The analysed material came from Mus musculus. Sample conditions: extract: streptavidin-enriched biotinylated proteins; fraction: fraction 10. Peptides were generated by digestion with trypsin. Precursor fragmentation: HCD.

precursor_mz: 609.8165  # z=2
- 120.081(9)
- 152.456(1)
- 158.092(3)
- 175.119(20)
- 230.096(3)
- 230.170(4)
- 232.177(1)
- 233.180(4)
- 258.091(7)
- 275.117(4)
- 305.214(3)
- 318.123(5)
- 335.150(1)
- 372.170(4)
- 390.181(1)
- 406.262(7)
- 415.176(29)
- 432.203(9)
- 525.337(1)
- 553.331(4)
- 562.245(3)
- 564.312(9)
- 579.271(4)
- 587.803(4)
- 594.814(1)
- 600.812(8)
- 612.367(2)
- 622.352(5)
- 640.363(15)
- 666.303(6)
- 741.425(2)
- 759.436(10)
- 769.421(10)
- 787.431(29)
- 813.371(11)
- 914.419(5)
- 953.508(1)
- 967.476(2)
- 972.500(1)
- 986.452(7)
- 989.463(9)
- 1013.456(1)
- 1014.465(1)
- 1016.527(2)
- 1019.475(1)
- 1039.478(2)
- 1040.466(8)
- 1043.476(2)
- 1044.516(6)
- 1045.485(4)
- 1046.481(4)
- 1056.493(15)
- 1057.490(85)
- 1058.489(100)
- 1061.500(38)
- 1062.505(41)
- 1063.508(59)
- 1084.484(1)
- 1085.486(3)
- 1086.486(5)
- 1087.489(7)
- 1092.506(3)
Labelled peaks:
ion	m/z
y(1)	175.119
y(2)	335.150
y(3)	432.203
y(4)	579.271
y(5)	666.303
y(6)	813.371
b(1)	406.262
b(2)	553.331
b(3)	640.363
b(4)	787.431
b(6)	1044.516
y(1)-NH3	158.092
y(2)-NH3	318.123
y(3)-NH3	415.176
y(4)-NH3	562.245
b(3)-H2O	622.352
b(4)-H2O	769.421
a(2)	525.337
a(3)	612.367
a(4)	759.436
precursor-H2O++	600.812
imm. F	120.081
whole tag	305.214
Suggested sequence: (tmtpro)-TFSFPC(cam)R, 0.99
Elemental formula: C49[13C]7H84N12[15N]2O14S
Intensity explained: 31%
Backbone bonds with an ion: 6 of 6
Precursor neutral mass: 1217.618 Da